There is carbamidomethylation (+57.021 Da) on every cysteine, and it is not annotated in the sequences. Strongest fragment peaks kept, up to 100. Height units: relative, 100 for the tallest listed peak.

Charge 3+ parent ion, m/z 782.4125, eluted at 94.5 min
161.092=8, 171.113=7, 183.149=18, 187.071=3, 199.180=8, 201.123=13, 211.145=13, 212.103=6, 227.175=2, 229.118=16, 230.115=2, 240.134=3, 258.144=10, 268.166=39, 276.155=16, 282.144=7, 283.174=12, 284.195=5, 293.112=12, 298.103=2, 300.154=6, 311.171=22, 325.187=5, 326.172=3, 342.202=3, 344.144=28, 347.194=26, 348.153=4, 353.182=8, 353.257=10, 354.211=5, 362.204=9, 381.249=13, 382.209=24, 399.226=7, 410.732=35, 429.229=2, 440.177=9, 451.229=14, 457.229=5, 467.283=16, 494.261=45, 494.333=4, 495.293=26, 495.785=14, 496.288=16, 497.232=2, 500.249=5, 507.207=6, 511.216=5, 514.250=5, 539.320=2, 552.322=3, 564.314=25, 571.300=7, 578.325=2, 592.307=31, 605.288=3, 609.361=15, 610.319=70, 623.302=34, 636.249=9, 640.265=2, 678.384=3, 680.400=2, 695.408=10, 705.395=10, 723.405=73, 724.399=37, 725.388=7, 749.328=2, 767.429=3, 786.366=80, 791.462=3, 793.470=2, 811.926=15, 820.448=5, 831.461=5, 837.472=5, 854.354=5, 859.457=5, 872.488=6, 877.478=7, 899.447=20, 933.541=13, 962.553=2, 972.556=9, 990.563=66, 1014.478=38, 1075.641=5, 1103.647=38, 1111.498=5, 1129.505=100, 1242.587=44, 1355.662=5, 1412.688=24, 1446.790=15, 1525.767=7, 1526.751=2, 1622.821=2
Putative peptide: PGGVALDLPLGLLDDIYEFAEK (prob. 99%)
PTMs: none | Theoretical neutral mass: 2344.2202 Da | Precursor mass error: -1.9 ppm | Explained intensity: 78% | Bond coverage: 18 of 21 | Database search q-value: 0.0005 | Protein: Complex I-49kD (PSYICH_LOCUS192, A0A9P0CHT5) | Location: 231-252 | Organism: Psylliodes chrysocephalus | Observed mass: 2344.216 Da
Peak assignments: 171.113 internal VA; 183.149 internal LP-CO; 199.180 internal LL-CO; 201.123 internal LD-CO; 211.145 internal LP; 212.103 b3; 227.175 internal LL; 229.118 internal LD; 258.144 y2-H2O; 268.166 internal PLG; 276.155 y2; 283.174 a4; 284.195 internal VAL; 293.112 internal YE; 300.154 internal ALD; 311.171 b4; 326.172 internal DLP; 342.202 internal LDL; 344.144 internal LDD; 347.194 y3; 348.153 internal EFA; 354.211 a5; 381.249 internal LPLG; 382.209 b5; 399.226 internal VALD; 457.229 internal LLDD; 494.261 y4; 494.333 internal PLGLL; 495.293 b6; 507.207 internal DDIY; 511.216 internal YEFA; 592.307 b7-H2O; 605.288 y5-H2O; 609.361 internal PLGLLD; 610.319 b7; 623.302 y5; 695.408 a8; 705.395 b8-H2O; 723.405 b8; 786.366 y6; 811.926 y14 2+; 820.448 b9; 859.457 y15-H2O 2+; 899.447 y7; 933.541 b10; 972.556 b11-H2O; 990.563 b11; 1014.478 y8; 1103.647 b12; 1111.498 y9-H2O; 1129.505 y9; 1242.587 y10; 1355.662 y11; 1412.688 y12; 1446.790 b15; 1525.767 y13; 1622.821 y14

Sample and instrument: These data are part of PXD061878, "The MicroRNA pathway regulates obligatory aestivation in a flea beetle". The sample under study is from Psylliodes chrysocephalus. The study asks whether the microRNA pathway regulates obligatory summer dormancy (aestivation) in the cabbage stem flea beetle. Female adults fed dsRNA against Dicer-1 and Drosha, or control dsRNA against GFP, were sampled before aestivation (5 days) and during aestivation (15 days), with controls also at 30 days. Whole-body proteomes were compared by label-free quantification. Sample conditions: material: whole body, adult females (pool of 4). The peptides come from proteins digested with trypsin. Run on Q Exactive, fragmented with HCD.